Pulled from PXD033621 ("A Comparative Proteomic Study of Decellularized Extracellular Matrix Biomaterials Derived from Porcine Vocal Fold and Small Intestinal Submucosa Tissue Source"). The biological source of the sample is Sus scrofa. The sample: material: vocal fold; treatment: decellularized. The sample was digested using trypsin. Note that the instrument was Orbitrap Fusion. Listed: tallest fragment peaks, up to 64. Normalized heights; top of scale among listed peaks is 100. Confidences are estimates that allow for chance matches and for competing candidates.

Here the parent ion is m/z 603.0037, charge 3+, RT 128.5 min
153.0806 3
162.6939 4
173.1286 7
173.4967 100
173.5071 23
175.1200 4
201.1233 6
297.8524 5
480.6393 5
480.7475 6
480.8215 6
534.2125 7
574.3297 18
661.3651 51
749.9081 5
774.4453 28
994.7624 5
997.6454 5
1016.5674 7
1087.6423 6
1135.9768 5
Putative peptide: VTSTAFLAELLSSNVVR, probability 0.90
Modified residues: none | Matched intensity: 39% | Neutral mass: 1805.989 Da | Order not fixed by the main ion series: V1-T2, S3-A8, E9-L10, S13-V16
Ion assignments: a2 = 173.1286; y1 = 175.1200; b2 = 201.1233; y5 = 574.3297; y6 = 661.3651; y7 = 774.4453; y9 = 1016.5674